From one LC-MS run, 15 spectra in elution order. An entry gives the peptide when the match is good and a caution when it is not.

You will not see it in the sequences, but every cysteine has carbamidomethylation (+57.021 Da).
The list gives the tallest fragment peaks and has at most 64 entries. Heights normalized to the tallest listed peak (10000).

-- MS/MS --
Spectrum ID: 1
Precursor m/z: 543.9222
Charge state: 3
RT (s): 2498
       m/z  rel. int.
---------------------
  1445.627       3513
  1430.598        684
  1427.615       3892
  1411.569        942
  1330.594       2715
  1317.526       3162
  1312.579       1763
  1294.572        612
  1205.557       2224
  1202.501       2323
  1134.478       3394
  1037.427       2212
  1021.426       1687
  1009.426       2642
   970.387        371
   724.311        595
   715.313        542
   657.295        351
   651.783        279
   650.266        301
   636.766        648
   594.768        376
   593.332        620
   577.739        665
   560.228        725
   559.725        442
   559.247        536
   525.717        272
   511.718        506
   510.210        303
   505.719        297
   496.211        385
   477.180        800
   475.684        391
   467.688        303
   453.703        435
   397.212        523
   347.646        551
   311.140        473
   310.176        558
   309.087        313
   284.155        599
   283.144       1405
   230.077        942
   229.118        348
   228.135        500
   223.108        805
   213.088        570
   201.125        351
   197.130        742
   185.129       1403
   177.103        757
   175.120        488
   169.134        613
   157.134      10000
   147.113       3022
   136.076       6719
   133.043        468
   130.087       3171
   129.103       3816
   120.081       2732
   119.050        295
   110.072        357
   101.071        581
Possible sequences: {"AIDNVGNVSEPVSYK + a calcium ion in place of two protons (+37.947 Da) (site open)": "90%"}
Annotated peaks:
147.113 y1
310.176 y2
397.212 y3
593.332 y5
559.247 y10^2
1330.594 y12
1445.627 y13
185.129 b2
1037.427 b10
1134.478 b11
129.103 y1-18
130.087 y1-17
1312.579 y12-18
657.295 y12-17^2
1427.615 y13-18
157.134 a2
1009.426 a10
169.134 int(PV-28)
197.130 int(PV)
201.125 int(ID-28)
229.118 int(ID)
230.077 int(DN)
136.076 Y immonium

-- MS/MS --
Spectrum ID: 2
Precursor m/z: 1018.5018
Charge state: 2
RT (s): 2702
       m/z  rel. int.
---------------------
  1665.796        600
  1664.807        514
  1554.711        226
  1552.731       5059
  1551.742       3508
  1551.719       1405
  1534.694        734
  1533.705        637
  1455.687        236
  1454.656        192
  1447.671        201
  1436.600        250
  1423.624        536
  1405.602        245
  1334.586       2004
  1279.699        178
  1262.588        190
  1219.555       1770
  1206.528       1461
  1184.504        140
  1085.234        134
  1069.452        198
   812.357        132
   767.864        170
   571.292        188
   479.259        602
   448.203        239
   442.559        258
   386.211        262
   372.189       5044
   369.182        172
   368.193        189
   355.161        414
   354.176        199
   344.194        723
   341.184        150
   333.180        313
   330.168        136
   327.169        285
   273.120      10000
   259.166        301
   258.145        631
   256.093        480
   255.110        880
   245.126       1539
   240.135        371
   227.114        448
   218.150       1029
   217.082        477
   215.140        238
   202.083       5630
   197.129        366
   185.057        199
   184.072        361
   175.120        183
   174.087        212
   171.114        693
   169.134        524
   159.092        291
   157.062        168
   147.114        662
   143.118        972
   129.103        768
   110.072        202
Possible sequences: no confident match

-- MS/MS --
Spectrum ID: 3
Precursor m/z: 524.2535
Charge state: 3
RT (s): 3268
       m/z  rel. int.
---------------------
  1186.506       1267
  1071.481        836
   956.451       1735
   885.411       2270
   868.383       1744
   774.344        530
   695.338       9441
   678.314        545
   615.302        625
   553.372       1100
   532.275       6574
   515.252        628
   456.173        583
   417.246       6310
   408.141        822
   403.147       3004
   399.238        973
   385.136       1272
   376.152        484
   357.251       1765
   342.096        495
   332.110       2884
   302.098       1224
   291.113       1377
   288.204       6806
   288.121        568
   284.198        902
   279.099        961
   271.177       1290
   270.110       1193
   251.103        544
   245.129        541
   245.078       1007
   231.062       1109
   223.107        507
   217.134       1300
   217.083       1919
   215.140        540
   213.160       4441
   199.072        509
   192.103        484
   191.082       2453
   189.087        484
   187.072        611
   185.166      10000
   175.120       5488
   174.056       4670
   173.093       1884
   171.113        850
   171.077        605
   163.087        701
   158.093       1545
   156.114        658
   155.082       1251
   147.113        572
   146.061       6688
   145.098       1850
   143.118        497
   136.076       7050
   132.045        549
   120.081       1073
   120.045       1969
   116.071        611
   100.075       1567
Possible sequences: {"LVATDDAW(kyn)YDELR": "90%"}
Theoretical neutral mass: 1569.7311 Da | Precursor mass error: +4.8 ppm | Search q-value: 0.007
Annotated peaks:
175.120 y1
288.204 y2
417.246 y3
532.275 y4
695.338 y5
885.411 y6
956.451 y7
1071.481 y8
1186.506 y9
213.160 b2
284.198 b3
615.302 b6
158.093 y1-17
271.177 y2-17
399.238 y3-18
515.252 y4-17
678.314 y5-17
868.383 y6-17
185.166 a2
143.118 int(VA-28)
145.098 int(AT-28)
155.082 int(AT-18)
171.113 int(VA)
173.093 int(AT)
187.072 int(DA)
189.087 int(TD-28)
199.072 int(TD-18)
217.083 int(TD)
231.062 int(DD)
245.078 int(DE)
251.103 int(YD-28)
270.110 int(ATD-18)
279.099 int(YD)
288.121 int(ATD)
302.098 int(DDA)
332.110 int(TDD)
403.147 int(ATDD)
408.141 int(YDE)
136.076 Y immonium

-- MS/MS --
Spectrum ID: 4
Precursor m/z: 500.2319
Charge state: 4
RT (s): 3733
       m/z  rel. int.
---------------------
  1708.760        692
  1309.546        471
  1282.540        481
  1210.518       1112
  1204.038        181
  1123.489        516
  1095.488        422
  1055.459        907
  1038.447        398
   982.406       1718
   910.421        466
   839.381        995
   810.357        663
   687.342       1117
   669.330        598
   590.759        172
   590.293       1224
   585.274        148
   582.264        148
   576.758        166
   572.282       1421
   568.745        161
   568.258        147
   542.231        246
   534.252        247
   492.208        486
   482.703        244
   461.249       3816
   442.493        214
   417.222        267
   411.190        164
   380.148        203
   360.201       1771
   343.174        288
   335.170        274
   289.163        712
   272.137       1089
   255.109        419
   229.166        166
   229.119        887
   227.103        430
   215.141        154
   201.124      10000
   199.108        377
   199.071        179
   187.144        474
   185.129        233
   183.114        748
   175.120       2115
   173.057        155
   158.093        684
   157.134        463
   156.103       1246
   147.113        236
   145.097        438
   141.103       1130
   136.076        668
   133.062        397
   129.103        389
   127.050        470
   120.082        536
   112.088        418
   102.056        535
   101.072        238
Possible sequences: {"DIGDESILTIDTPETANR plus a calcium ion in place of two protons (+37.947 Da), site not determined": "90%"}
Annotated peaks:
175.120 y1
289.163 y2
360.201 y3
461.249 y4
590.293 y5
687.342 y6
229.119 b2
982.406 b9
1095.488 b10
1210.518 b11
158.093 y1-17
272.137 y2-17
343.174 y3-17
572.282 y5-18
669.330 y6-18
335.170 y6-18^2
201.124 a2
187.144 int(LT-28)
199.108 int(TP)
215.141 int(LT)
227.103 int(PE)
102.056 E immonium
112.088 R-17 immonium

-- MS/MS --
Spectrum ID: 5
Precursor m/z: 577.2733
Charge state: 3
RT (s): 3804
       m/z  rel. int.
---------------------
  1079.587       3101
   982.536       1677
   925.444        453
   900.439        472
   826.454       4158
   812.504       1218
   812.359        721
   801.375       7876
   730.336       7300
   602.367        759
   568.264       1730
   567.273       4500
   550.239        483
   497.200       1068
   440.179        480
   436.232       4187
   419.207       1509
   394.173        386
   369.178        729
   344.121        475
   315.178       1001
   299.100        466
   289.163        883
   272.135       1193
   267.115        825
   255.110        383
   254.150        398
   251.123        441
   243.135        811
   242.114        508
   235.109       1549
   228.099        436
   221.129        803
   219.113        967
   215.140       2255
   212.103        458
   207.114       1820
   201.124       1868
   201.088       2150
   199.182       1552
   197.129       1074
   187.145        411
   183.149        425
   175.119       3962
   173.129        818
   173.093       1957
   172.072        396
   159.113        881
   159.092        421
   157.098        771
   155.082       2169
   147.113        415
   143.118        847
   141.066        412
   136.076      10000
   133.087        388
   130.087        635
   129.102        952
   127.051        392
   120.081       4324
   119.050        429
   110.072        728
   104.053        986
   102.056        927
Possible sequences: {"NGGN(deam)LGATGSVAYMFNR": "55%", "N(deam)GGNLGATGSVAYMFNR": "45%"}
The doubt is over which residue is modified.
Annotated peaks for the leading candidate:
175.119 y1
289.163 y2
436.232 y3
567.273 y4
730.336 y5
801.375 y6
900.439 y7
172.072 b2
344.121 b4
272.135 y2-17
419.207 y3-17
440.179 b5-17
497.200 b6-17
812.359 b10-18
155.082 int(AT-18)
173.093 int(AT)
207.114 int(AY-28)
235.109 int(AY)
104.053 M immonium
120.081 F immonium
136.076 Y immonium

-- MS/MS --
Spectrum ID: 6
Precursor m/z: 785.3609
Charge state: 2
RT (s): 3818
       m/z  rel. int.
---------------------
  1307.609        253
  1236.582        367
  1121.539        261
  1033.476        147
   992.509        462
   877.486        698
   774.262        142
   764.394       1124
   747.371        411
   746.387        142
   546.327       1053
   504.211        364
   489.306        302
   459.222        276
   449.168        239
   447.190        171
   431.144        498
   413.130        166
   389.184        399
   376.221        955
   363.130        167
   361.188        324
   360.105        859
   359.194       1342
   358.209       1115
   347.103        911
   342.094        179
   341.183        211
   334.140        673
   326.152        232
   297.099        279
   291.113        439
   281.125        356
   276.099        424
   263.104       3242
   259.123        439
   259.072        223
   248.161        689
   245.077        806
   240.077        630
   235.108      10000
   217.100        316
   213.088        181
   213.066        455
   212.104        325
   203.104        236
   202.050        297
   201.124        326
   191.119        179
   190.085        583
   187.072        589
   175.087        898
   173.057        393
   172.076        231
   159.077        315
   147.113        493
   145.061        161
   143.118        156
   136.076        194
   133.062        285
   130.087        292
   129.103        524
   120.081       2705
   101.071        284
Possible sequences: {"DFADEDIW(diox)GIQTK": "90%"}
Theoretical neutral mass: 1568.6995 Da | Precursor mass error: +5.0 ppm | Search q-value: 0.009
Annotated peaks:
147.113 y1
248.161 y2
376.221 y3
489.306 y4
546.327 y5
764.394 y6
877.486 y7
992.509 y8
1121.539 y9
1236.582 y10
1307.609 y11
263.104 b2
334.140 b3
449.168 b4
129.103 y1-18
130.087 y1-17
358.209 y3-18
359.194 y3-17
746.387 y6-18
747.371 y6-17
235.108 a2
159.077 int(AD-28)
187.072 int(AD)
245.077 int(DE)
276.099 int(W(diox)G)
342.094 int(DED-18)
360.105 int(DED)
389.184 int(IW(diox)G)
431.144 int(ADED)
447.190 int(DIW(diox))
504.211 int(DIW(diox)G)
101.071 Q immonium
120.081 F immonium

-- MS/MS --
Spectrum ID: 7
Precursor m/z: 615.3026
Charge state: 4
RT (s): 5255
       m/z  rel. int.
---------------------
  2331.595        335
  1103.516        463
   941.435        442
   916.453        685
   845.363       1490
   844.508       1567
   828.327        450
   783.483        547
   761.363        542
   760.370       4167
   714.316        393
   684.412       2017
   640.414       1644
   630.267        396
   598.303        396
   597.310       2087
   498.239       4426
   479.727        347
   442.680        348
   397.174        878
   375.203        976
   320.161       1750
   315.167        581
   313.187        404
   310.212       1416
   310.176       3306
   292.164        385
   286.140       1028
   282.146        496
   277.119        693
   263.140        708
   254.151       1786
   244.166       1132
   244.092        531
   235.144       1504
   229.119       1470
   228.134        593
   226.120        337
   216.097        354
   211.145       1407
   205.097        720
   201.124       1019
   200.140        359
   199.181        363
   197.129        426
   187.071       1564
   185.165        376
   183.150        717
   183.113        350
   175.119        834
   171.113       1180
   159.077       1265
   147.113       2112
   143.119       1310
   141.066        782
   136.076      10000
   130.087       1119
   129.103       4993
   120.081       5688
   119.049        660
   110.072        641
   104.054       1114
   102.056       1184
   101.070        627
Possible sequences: unassigned

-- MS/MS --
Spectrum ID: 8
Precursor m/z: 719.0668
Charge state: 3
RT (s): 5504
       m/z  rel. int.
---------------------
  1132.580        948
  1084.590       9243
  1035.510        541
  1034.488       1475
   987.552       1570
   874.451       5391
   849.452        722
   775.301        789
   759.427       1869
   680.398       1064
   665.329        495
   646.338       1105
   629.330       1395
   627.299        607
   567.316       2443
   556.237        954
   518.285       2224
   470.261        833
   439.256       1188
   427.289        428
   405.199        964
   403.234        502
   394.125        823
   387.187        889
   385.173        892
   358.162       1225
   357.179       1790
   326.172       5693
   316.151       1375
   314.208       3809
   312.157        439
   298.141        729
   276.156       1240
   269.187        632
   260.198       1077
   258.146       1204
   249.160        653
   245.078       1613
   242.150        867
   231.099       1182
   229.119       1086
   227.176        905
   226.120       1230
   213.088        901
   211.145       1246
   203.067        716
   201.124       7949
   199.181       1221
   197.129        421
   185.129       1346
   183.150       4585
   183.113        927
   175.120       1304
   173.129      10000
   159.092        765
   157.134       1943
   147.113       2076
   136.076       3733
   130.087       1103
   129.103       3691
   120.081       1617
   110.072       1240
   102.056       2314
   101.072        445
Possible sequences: unidentified

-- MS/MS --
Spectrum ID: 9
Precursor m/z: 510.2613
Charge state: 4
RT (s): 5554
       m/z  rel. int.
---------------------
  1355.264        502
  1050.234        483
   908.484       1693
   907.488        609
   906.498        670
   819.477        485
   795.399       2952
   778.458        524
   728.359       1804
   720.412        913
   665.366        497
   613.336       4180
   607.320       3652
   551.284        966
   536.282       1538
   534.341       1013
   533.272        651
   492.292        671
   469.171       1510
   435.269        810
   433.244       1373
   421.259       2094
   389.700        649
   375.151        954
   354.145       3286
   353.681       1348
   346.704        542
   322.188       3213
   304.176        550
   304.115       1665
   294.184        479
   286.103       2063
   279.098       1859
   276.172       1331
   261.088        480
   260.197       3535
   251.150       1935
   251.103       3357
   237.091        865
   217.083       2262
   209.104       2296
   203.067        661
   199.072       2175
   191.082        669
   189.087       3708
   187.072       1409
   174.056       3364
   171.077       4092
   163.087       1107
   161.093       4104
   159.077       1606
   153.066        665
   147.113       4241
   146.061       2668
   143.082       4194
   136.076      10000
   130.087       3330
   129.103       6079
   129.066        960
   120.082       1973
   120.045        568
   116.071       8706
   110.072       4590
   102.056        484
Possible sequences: {"STDAVIHALVSDTDYW(kyn)IK": "90%"}
Theoretical neutral mass: 2037.0055 Da | Precursor mass error: +5.2 ppm | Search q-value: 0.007
Annotated peaks:
147.113 y1
260.197 y2
613.336 y4
728.359 y5
189.087 b2
304.115 b3
375.151 b4
795.399 b8
908.484 b9
129.103 y1-18
130.087 y1-17
433.244 y3-17
171.077 b2-18
286.103 b3-18
353.681 b7-18^2
161.093 a2
159.077 int(DA-28)
187.072 int(DA)
199.072 int(TD-18)
203.067 int(SD)
209.104 int(HA)
217.083 int(TD)
251.103 int(DY-28)
251.150 int(IH)
279.098 int(DY)
322.188 int(IHA)
354.145 int(YW(kyn))
421.259 int(AVIH)
435.269 int(IHAL)
469.171 int(DYW(kyn))
110.072 H immonium
136.076 Y immonium

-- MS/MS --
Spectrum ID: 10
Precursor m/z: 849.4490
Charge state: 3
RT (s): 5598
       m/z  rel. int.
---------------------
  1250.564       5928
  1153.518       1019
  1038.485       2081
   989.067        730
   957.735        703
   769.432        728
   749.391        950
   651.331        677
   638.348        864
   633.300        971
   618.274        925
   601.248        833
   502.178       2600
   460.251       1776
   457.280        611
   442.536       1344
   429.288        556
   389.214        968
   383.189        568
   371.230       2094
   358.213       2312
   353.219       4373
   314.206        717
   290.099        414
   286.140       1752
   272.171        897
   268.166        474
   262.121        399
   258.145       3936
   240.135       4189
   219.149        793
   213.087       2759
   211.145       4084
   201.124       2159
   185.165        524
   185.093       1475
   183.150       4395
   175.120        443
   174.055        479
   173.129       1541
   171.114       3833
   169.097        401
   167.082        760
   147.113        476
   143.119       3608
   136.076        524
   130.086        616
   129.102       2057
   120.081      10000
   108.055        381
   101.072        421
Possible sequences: {"GISIIGDIPIFVAPDSSDVW(kyn)ANQK": "40%", "none of these": "60%"}
Annotated peaks:
147.113 y1
389.214 y3
460.251 y4
749.391 y6
1038.485 y9
1153.518 y10
1250.564 y11
171.114 b2
258.145 b3
371.230 b4
129.102 y1-18
130.086 y1-17
633.300 y5-17
240.135 b3-18
353.219 b4-18
638.348 b7-18
143.119 a2
169.097 int(AP)
173.129 int(IS-28)
183.150 int(IP-28)
185.093 int(PD-28)
201.124 int(IS)
211.145 int(IP)
213.087 int(PD)
268.166 int(VAP)
286.140 int(IGD)
290.099 int(DSS)
314.206 int(ISI)
358.213 int(PIF)
457.280 int(PIFV)
502.178 int(PDSSD)
601.248 int(PDSSDV)
101.072 Q immonium
120.081 F immonium

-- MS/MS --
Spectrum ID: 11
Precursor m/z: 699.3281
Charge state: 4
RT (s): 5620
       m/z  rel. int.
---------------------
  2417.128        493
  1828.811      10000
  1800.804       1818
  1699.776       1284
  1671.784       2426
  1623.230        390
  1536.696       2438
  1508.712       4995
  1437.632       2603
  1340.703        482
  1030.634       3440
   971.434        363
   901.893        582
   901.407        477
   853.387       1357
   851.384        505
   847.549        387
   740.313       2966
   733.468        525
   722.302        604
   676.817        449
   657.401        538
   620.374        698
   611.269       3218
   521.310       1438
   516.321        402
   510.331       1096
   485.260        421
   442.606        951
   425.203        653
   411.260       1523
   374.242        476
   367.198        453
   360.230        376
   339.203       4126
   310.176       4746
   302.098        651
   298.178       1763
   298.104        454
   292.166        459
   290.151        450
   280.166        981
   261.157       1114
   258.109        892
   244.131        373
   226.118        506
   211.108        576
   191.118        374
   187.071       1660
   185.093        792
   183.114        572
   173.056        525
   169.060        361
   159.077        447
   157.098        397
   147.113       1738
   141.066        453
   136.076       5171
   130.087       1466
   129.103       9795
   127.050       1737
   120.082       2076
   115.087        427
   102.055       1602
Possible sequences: {"GDADAAAFAIPQTIGVYELLEGEDYK plus a calcium ion in place of two protons (+37.947 Da), site not determined": "40%", "none of these": "60%"}
Annotated peaks:
147.113 y1
310.176 y2
425.203 y3
611.269 y5
740.313 y6
173.056 b2
1437.632 b15
1536.696 b16
1699.776 b17
1828.811 b18
129.103 y1-18
130.087 y1-17
292.166 y2-18
722.302 y6-18
1508.712 a16
1800.804 a18
157.098 int(GV)
159.077 int(DA-28)
187.071 int(DA)
226.118 int(PQ)
290.151 int(AAF)
302.098 int(GED)
339.203 int(IPQ)
485.260 int(ELLE)
102.055 E immonium
120.082 F immonium
136.076 Y immonium

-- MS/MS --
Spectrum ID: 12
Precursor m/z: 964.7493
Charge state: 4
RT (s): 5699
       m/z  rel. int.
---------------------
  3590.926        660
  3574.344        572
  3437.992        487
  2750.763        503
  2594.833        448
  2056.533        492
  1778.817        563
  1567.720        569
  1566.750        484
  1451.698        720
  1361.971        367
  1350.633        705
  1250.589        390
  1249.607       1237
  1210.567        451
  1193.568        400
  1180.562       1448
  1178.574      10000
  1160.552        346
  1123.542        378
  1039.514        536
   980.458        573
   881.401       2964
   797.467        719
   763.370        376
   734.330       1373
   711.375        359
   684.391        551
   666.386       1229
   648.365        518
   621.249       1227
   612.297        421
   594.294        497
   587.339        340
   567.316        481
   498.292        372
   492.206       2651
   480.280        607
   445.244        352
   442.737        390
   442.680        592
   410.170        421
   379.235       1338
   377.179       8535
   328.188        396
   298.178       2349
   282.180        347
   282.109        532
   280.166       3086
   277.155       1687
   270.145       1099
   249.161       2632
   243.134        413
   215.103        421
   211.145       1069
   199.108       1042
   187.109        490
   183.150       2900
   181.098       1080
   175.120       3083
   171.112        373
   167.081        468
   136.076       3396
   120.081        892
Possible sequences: {"IYYTAVDNVGNLAPISVTSVIVDTTAPTVFIEN(deam)SDR": "90%"}
Theoretical neutral mass: 3854.9466 Da | Precursor mass error: +5.6 ppm | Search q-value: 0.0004
Annotated peaks:
175.120 y1
377.179 y3
492.206 y4
621.249 y5
734.330 y6
881.401 y7
980.458 y8
1178.574 y10
1249.607 y11
1350.633 y12
1451.698 y13
1566.750 y14
277.155 b2
612.297 b5
711.375 b6
1039.514 b9
1210.567 b11
1160.552 y10-18
594.294 b5-18
1193.568 b11-17
249.161 a2
171.112 int(AV)
181.098 int(PT-18)
183.150 int(PI-28)
187.109 int(SV)
199.108 int(PT)
211.145 int(PI)
215.103 int(VD)
243.134 int(IE)
270.145 int(TAP)
280.166 int(PIS-18)
282.180 int(LAP)
298.178 int(PIS)
328.188 int(IVD)
445.244 int(PTVF)
498.292 int(PISVT)
120.081 F immonium
136.076 Y immonium

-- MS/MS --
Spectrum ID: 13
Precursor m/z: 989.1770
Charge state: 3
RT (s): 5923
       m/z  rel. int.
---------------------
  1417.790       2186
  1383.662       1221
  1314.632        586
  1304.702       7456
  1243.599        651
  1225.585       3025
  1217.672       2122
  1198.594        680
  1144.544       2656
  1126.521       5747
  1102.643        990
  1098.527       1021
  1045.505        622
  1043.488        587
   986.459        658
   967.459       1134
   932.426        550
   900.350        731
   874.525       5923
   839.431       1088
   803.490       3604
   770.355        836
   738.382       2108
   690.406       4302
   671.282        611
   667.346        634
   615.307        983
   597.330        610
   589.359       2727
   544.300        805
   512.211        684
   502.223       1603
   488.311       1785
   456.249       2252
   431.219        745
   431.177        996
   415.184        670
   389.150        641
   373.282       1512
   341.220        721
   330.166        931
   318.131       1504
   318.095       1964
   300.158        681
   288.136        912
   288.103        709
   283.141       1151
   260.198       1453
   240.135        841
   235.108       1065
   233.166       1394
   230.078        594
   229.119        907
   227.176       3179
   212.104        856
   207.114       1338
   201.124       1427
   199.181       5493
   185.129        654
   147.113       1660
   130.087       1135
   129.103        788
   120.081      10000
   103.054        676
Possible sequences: {"LINDPNATMGTIASFISDDIALTTDLLK picked at isotope +2": "90%"}
Theoretical neutral mass: 2962.5209 Da | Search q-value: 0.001
Annotated peaks:
147.113 y1
260.198 y2
373.282 y3
488.311 y4
589.359 y5
690.406 y6
803.490 y7
874.525 y8
1102.643 y10
1217.672 y11
1304.702 y12
1417.790 y13
227.176 b2
341.220 b3
456.249 b4
667.346 b6
738.382 b7
839.431 b8
129.103 y1-18
130.087 y1-17
199.181 a2
185.129 int(IA)
201.124 int(IS)
207.114 int(SF-28)
212.104 int(PN)
229.119 int(DI)
230.078 int(ND)
235.108 int(SF)
283.141 int(PNA)
300.158 int(DIA)
318.095 int(SDD)
318.131 int(TTD)
330.166 int(TDL)
415.184 int(DDIA)
431.177 int(ISDD)
431.219 int(LTTD)
120.081 F immonium

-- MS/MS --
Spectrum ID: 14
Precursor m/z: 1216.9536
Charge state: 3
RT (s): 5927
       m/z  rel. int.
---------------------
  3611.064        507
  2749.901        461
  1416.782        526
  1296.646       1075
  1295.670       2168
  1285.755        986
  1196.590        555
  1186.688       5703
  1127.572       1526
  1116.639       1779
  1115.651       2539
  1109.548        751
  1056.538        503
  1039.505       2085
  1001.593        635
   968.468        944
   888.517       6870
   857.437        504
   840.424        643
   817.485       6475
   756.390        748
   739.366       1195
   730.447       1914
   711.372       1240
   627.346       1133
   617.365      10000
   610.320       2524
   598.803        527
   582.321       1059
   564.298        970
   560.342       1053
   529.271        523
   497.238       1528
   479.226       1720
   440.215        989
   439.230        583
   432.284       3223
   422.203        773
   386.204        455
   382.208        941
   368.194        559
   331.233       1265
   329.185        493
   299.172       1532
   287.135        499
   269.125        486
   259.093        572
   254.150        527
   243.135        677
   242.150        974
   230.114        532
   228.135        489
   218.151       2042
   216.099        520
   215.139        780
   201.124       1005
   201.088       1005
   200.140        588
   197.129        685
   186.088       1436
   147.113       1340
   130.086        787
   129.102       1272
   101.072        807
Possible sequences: {"QLNTGIETQAASVAQ(deam)SSSSIEEMVANIASIGQTLAK": "85%", "QLNTGIETQAASVAQSSSSIEEMVANIASIGQTLAK picked at isotope +1": "5%"}
A deamidated peptide is hard to tell from a heavier isotope of the unmodified one.
Theoretical neutral mass: 3647.8200 Da | Precursor mass error: +5.2 ppm
Annotated peaks for the leading candidate:
147.113 y1
218.151 y2
331.233 y3
432.284 y4
560.342 y5
617.365 y6
730.447 y7
817.485 y8
888.517 y9
1001.593 y10
1115.651 y11
1186.688 y12
1285.755 y13
1416.782 y14
242.150 b2
627.346 b6
756.390 b7
857.437 b8
1056.538 b10
1127.572 b11
129.102 y1-18
130.086 y1-17
200.140 y2-18
201.124 y2-17
439.230 b4-18
440.215 b4-17
497.238 b5-17
610.320 b6-17
739.366 b7-17
840.424 b8-17
968.468 b9-17
1039.505 b10-17
1109.548 b11-18
1196.590 b12-18
1295.670 b13-18
1296.646 b13-17
101.072 a1
186.088 int(AN)
197.129 int(TL-18)
201.088 int(AQ(deam))
215.139 int(TL)
216.099 int(NT)
228.135 int(LN)
230.114 int(TQ)
243.135 int(IE)
259.093 int(EE)
269.125 int(GQT-18)
287.135 int(GQT)
299.172 int(ANI)
329.185 int(LNT)
386.204 int(LNTG)

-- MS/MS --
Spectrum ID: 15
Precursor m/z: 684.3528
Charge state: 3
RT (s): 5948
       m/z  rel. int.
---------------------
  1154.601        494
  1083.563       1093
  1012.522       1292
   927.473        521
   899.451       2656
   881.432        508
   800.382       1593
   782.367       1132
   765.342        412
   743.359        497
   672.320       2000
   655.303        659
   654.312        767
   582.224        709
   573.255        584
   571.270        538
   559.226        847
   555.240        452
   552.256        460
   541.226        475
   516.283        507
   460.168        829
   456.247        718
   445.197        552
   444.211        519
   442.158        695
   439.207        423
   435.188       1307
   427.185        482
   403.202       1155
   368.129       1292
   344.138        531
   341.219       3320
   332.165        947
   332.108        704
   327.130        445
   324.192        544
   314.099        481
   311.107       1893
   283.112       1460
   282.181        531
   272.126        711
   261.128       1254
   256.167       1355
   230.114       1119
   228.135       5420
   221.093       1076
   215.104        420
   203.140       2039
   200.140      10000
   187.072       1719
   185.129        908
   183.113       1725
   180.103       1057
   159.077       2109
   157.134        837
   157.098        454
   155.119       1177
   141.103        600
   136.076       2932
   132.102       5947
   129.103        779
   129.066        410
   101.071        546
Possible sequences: {"NLIDDTQVLAALM(ox)YGVDAL": "75%", "none of these": "25%"}
Annotated peaks:
132.102 y1
203.140 y2
228.135 b2
341.219 b3
456.247 b4
571.270 b5
672.320 b6
800.382 b7
899.451 b8
1083.563 b10
1154.601 b11
185.129 y2-18
324.192 b3-17
654.312 b6-18
782.367 b7-18
881.432 b8-18
200.140 a2
129.103 int(GV-28)
157.098 int(GV)
159.077 int(DA-28)
187.072 int(DA)
215.104 int(VD)
221.093 int(YG)
230.114 int(TQ)
256.167 int(LAA)
261.128 int(LM(ox))
272.126 int(GVD)
283.112 int(M(ox)Y-28)
311.107 int(M(ox)Y)
314.099 int(DDT-18)
332.108 int(DDT)
332.165 int(ALM(ox))
368.129 int(M(ox)YG)
403.202 int(AALM(ox))
435.188 int(YGVD)
444.211 int(DTQV)
445.197 int(IDDT)
460.168 int(DDTQ)
101.071 Q immonium
136.076 Y immonium

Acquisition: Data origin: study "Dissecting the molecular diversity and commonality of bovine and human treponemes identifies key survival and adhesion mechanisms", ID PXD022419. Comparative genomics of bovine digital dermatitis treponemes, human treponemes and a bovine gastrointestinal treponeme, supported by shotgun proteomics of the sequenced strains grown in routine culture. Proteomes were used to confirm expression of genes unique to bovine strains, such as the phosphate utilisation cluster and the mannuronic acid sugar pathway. Proteolysis: trypsin. Which instrument? Q Exactive.